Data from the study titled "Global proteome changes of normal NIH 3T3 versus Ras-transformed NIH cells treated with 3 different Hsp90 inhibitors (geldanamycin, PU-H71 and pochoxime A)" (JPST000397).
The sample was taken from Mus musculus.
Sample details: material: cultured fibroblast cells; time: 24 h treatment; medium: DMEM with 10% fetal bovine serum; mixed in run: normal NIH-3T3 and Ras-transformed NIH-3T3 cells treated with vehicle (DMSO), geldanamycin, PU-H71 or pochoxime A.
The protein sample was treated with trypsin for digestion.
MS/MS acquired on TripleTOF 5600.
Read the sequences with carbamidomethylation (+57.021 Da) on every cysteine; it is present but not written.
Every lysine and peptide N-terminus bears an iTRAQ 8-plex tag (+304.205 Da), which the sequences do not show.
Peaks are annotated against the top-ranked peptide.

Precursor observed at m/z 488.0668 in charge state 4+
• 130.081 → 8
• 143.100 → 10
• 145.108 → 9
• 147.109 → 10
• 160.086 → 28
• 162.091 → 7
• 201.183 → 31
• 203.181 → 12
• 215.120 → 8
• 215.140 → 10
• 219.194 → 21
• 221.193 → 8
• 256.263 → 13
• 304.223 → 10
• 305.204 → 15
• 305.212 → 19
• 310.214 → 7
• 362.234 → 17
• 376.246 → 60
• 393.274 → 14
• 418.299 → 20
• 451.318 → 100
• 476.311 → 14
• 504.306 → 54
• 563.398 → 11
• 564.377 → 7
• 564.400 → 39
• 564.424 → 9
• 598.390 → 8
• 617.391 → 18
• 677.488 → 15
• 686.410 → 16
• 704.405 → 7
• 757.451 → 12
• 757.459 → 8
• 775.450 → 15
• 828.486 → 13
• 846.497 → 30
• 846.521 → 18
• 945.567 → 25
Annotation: 451.32 -> y1 +K, 564.40 -> y2 +I, 677.49 -> y3 +L, 376.25 -> b1 +A, 504.31 -> b2 +Q, 617.39 -> b3 +L, 775.45 -> b5 +SA, 846.50 -> b6 +A, 945.57 -> b7 +V, 686.41 -> b4-H2O, 757.45 -> b5-H2O, 828.49 -> b6-H2O, 476.31 -> a2, 215.14 -> int. LT, 305.21 -> intact tag
Potential peptides:
1. AQLSAAVLTLLIK (99%)
PTMs: only the fixed ones | Molecular formula: C76[13C]14H161N21[15N]2O23 | Bonds covered: 9 of 12 | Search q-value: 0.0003 | Stretches of unproven order: S4-A5, L8-L10